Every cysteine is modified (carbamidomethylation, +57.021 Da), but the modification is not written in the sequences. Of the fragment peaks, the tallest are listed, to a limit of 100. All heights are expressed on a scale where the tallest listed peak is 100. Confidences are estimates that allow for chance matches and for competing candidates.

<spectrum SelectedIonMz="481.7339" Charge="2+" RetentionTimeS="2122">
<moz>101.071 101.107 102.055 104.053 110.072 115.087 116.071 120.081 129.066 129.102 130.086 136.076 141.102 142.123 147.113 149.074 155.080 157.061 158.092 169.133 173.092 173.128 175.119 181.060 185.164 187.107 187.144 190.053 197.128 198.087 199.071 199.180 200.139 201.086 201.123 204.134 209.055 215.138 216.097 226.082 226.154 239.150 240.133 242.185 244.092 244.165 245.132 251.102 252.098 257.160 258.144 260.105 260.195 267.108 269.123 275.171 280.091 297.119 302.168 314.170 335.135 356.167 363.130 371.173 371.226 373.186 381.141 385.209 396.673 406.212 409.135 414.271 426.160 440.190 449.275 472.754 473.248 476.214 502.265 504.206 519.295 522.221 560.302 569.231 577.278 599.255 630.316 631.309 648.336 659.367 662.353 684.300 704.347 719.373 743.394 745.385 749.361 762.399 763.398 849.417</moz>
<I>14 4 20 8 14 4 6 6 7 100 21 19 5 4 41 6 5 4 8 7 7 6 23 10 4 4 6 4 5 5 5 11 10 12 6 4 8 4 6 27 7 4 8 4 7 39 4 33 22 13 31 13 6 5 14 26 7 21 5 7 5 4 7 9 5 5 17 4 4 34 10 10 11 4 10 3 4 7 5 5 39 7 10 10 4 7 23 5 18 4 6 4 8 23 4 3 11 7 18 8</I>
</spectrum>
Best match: ENAELMQK (99%)
Mods: none | Matched intensity: 43% | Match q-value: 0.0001 | From protein: Transport and Golgi organization protein 1 homolog (Mia3, Q8BI84) | Protein positions: 1253-1260 | Taxon: Mus musculus | Measured neutral mass: 961.453 Da
Peak identities: y1-H2O (129.102), y1 (147.113), y4 (519.295), y3 (406.212), y2-NH3 (258.144), b2-H2O (226.082), y2 (275.171), y6 (719.373), b3-H2O (297.119), y1-NH3 (130.086), a1 (102.055), y5 (648.336), imm. Q (101.071), y2-H2O (257.160), b4-H2O (426.160), imm. M (104.053), b2 (244.092), internal AEL (314.170), a2 (216.097), y5-NH3 (631.309), y4-NH3 (502.265), imm. K (101.107)

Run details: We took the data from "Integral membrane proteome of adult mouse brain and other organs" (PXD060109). Biological source: Mus musculus. The sample: genotype: wild type; material: spleen; extract: integral membrane fraction (carbonate-extracted); time: adult. Proteins were cut into peptides with trypsin.